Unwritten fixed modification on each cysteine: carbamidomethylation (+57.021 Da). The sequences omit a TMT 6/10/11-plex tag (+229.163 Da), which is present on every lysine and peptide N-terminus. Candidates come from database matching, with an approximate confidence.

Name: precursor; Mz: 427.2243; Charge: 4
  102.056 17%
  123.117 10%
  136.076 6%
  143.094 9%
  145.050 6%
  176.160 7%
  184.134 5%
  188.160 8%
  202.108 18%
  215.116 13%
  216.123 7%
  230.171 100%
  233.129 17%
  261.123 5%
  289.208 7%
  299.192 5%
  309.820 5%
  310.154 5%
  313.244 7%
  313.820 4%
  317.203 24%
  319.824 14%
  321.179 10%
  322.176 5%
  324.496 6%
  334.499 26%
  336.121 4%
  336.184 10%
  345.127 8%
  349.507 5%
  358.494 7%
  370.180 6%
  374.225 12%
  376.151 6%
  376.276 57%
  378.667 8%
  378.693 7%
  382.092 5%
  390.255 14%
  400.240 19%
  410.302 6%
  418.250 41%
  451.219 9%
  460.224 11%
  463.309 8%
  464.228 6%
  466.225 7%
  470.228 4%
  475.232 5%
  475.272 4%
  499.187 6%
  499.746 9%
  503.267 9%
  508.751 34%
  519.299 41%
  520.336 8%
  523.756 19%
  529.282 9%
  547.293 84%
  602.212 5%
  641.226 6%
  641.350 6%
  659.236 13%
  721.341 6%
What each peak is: y1 = 376.276, y2 = 463.309, y6^2 = 475.232, y7^2 = 523.756, b1 = 317.203, b2 = 418.250, b3 = 547.293, y6-H2O^2 = 466.225, b2-H2O = 400.240, b3-H2O = 529.282, a1 = 289.208, a2 = 390.255, a3 = 519.299, imm(E) = 102.056, imm(Y) = 136.076, whole tag = 230.171
Peptide matches:
  STEIPYDLGSK with a calcium ion in place of two protons (+37.947 Da); the site is not settled, probability 0.90
Taxon: Mus musculus | Measured neutral mass: 1704.868 Da

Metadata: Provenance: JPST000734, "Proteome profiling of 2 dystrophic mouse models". The biological source of the sample is Mus musculus. Recorded for this sample: strain: C57BL/6 background; material: tibialis anterior muscle; health: mixed: healthy and Duchenne muscular dystrophy models; time: 16 weeks of age; multiplexed genotypes: wild type, mdx, mdx52 (3 mice each); fraction: IEF fraction 34. Digestion protease: trypsin. Run on Q Exactive, fragmented with HCD.